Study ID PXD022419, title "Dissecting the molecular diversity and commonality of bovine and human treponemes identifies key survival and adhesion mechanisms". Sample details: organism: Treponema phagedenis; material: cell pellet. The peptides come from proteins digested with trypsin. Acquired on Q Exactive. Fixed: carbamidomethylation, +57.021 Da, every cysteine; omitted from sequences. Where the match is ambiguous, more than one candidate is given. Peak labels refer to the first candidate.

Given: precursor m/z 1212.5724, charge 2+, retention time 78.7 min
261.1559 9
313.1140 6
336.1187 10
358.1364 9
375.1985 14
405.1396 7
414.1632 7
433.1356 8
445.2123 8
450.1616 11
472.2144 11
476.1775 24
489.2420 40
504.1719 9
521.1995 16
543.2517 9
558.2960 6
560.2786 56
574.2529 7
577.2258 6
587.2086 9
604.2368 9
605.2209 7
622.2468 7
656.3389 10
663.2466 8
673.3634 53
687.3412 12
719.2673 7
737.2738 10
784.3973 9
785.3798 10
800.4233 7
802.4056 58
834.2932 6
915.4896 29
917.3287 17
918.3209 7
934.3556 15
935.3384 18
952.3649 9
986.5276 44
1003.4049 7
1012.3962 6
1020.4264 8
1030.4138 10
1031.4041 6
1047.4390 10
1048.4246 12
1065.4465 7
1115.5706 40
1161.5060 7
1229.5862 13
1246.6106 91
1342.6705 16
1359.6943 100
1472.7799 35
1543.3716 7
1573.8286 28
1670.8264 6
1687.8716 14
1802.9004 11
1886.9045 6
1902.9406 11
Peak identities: {"261.1559": "y2", "375.1985": "y3", "489.2420": "y4", "560.2786": "y5", "673.3634": "y6", "802.4056": "y7", "915.4896": "y8", "986.5276": "y9", "1115.5706": "y10", "1246.6106": "y11", "1359.6943": "y12", "1472.7799": "y13", "1573.8286": "y14", "1687.8716": "y15", "1802.9004": "y16", "336.1187": "b3", "450.1616": "b4", "521.1995": "b5", "622.2468": "b6", "737.2738": "b7", "952.3649": "b9", "1065.4465": "b10", "472.2144": "y4-NH3", "543.2517": "y5-NH3", "656.3389": "y6-NH3", "784.3973": "y7-H2O", "785.3798": "y7-NH3", "1229.5862": "y11-NH3", "1342.6705": "y12-NH3", "1886.9045": "y17-NH3", "433.1356": "b4-NH3", "504.1719": "b5-NH3", "604.2368": "b6-H2O", "605.2209": "b6-NH3", "719.2673": "b7-H2O", "834.2932": "b8-NH3", "934.3556": "b9-H2O", "935.3384": "b9-NH3", "1047.4390": "b10-H2O", "1048.4246": "b10-NH3", "1161.5060": "b11-NH3", "358.1364": "internal GDNA", "445.2123": "internal IMEA"}
Matches:
#1 YGDNATDNTIIMEAIELANNNK, 99%
Modifications: none; Formula: C101H162N28O39S; Calculated mass: 2423.1275 Da; Share of listed intensity explained: 83%; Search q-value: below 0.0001; Source protein: NYN domain-containing protein (FUT82_03675, A0A0B7GZI4); Protein positions: 66-87; Order not shown by the fragments: Y1-D3, N21-K22